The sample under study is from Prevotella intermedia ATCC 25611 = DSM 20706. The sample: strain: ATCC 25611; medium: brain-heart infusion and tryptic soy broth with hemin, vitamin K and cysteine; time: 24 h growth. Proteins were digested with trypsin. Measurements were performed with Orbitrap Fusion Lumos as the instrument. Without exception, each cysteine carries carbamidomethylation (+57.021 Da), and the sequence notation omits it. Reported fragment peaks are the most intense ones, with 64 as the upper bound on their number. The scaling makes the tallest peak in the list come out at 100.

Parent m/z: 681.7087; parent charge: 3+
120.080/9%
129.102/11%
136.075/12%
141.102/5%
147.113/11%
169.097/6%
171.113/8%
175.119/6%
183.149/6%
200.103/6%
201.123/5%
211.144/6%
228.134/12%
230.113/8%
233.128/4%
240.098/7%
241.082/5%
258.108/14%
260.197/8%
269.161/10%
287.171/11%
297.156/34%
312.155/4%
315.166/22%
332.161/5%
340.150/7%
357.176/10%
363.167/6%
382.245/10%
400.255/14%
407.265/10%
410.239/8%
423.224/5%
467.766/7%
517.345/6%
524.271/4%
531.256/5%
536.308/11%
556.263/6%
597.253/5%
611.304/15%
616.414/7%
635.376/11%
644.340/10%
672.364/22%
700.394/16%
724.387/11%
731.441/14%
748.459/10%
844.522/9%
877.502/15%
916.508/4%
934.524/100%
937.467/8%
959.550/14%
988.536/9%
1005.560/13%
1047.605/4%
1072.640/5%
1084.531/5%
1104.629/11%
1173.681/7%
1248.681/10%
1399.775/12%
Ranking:
1) APYAQIPETLDIDVTKLR - very strong
Elemental formula: C92H151N23O29
Bonds covered: 12 of 17
Neutral mass: 2042.104 Da
Residues whose order the peaks leave open: A1-P2, A4-Q5, P7-E8, T15-L17
Matched peaks: 175.119 y_1; 517.345 y_4; 616.414 y_5; 731.441 y_6; 844.522 y_7; 959.550 y_8; 1072.640 y_9; 1173.681 y_10; 1399.775 y_12; 700.394 y_12 2+; 169.097 b_2; 332.161 b_3; 531.256 b_5; 644.340 b_6; 141.102 a_2; 363.167 internal-YAQ; 410.239 internal-AQIP; 556.263 internal-PETLD; 136.075 imm. Y
Another precursor seems to contribute: QEVQEIVEFLK/2 at m/z 681.37, with 147.113 y_1; 258.108 b_2; 260.197 y_2; 357.176 b_3; 407.265 y_3; 536.308 y_4; 635.376 y_5; 748.459 y_6; 877.502 y_7; 1005.560 y_8; 1104.629 y_9